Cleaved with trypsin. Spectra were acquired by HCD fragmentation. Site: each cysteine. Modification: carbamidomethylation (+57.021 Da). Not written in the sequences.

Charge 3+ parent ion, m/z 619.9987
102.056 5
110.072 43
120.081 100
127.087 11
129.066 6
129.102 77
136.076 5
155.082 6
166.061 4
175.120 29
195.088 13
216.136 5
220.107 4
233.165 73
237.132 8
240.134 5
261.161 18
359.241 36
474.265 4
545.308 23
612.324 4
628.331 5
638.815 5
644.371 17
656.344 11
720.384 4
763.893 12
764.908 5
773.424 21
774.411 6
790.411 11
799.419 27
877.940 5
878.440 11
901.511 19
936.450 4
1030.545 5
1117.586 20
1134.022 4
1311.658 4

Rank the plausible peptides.
FLASKGHSEKEVADAIR (confidence 99%)

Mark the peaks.
y1+ 175.120
y3+ 359.241
y4+ 474.265
y5+ 545.308
y6+ 644.371
y7+ 773.424
y8+ 901.511
y9+ 1030.545
y10+ 1117.586
y12+ 1311.658
y12++ 656.344
y13++ 720.384
y14++ 763.893
y15++ 799.419
b2+ 261.161
y15-H2O++ 790.411
a2+ 233.165
internal-GH 195.088
internal-SK 216.136
Imm-E 102.056
Imm-H 110.072
Imm-F 120.081

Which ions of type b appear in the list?
b2.